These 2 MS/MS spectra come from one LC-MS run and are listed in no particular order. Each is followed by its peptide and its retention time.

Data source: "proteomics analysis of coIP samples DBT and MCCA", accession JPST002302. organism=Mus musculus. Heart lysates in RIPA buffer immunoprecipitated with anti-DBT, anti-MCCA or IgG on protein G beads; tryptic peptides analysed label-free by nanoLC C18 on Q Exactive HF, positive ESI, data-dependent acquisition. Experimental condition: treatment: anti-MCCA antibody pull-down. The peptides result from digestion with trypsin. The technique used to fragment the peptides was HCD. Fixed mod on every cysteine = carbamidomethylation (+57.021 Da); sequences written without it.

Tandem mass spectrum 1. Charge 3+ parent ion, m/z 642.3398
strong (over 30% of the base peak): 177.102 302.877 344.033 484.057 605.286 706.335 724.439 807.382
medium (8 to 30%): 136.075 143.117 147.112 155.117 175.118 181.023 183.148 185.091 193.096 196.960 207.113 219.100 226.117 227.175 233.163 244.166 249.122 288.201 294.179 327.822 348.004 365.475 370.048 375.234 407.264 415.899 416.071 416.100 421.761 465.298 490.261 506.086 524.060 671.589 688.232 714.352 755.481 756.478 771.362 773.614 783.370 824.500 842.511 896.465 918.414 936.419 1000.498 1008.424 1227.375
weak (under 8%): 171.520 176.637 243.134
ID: [+26.0157]-KLFIGGLSFETTDDSLR (confidence 0.90)
Fragment assignments: 155.117 [b1], 175.118 [y1], 288.201 [y2], 375.234 [y3], 421.761 [b8(2+)], 490.261 [y4], 605.286 [y5], 706.335 [y6], 755.481 [b7], 807.382 [y7], 824.500 [b8-H2O], 842.511 [b8], 918.414 [y8-H2O], 936.419 [y8]
Elution time: 34.5 minutes

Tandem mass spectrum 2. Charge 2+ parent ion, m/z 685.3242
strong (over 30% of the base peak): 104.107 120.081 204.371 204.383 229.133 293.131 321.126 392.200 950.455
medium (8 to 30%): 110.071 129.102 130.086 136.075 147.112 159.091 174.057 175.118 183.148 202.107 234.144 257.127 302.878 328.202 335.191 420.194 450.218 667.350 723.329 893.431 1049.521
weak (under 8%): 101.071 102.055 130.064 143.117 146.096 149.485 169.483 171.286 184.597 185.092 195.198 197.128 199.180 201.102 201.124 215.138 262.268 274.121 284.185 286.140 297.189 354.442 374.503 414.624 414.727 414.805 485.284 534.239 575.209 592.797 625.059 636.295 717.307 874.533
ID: [+26.0157]-M[+15.9949]FVGGLSWDTSK (confidence 0.90)
Fragment assignments: 120.081 [imm(F)], 129.102 [y1-H2O], 130.086 [y1-NH3], 147.112 [y1], 159.091 [imm(W)], 174.057 [b1], 201.124 [int(LS)], 234.144 [y2], 257.127 [b2-CH4SO], 293.131 [a2], 321.126 [b2], 335.191 [y3], 392.200 [a3], 420.194 [b3], 450.218 [y4], 534.239 [b5], 636.295 [y5], 723.329 [y6], 893.431 [y8], 950.455 [y9], 1049.521 [y10]
Elution time: 30.9 minutes